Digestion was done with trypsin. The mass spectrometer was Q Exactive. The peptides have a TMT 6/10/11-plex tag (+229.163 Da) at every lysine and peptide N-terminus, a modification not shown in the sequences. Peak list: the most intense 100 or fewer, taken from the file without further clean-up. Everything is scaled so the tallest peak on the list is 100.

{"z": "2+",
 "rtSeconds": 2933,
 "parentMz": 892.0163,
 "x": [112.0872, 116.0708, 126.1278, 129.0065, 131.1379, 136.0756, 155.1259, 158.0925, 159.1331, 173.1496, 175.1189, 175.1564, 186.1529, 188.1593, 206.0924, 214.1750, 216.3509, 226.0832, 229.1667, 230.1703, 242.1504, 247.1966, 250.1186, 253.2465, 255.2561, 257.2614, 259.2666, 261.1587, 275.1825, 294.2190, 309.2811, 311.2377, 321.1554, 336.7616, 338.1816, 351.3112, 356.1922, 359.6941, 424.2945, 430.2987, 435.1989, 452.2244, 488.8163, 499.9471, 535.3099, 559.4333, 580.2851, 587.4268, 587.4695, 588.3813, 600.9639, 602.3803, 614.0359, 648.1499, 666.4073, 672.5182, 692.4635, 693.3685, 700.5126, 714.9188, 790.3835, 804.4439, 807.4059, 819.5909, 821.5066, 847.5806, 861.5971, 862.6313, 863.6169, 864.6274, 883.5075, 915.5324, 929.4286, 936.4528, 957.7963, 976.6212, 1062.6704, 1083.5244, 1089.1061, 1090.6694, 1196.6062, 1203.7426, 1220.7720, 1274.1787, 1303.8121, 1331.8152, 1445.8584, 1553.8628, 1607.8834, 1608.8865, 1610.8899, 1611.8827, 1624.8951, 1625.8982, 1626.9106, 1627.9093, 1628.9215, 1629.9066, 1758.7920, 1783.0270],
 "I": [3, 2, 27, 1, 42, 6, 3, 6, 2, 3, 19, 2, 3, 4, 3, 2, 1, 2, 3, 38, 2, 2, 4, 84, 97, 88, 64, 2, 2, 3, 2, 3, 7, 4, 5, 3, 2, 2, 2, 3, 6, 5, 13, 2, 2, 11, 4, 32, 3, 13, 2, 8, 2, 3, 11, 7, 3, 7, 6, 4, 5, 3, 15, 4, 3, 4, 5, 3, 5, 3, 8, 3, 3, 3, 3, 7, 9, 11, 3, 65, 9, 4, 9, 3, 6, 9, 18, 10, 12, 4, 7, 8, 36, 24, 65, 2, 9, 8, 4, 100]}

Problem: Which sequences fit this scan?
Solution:
- KIFENLQNYR (0.99)

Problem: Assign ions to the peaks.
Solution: 1783.0270 is prec, 1090.6694 is b5, 131.1379 is reporter, 230.1703 is whole tag, 587.4268 is b1, 126.1278 is reporter, 175.1189 is y1, 1445.8584 is b8, 807.4059 is y6, 559.4333 is a1, 666.4073 is b7 2+, 1083.5244 is y8, 1196.6062 is y9, 1331.8152 is b7, 1062.6704 is a5, 883.5075 is prec-NH3 2+, 602.3803 is b6 2+, 693.3685 is y5, 976.6212 is b4, 321.1554 is y2-NH3, 672.5182 is a2, 700.5126 is b2, 158.0925 is y1-NH3, 136.0756 is imm. Y, 1303.8121 is a7, 435.1989 is y3-NH3, 452.2244 is y3, 338.1816 is y2, 790.3835 is y6-NH3, 580.2851 is y4, 819.5909 is a3, 1203.7426 is b6, 847.5806 is b3, 714.9188 is b8-NH3 2+, 936.4528 is y7, 112.0872 is imm. R-NH3, 356.1922 is int. NLQ

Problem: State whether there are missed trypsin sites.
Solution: 1, namely after K1.

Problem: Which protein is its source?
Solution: Provicilin (P02854, Pisum sativum), residues 52 to 61 (not unique: other genes encoding it, 18).

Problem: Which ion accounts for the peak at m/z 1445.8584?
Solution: m/z 1445.8584 corresponds to b8, i.e. the first 8 residues (KIFENLQN), charge 1+.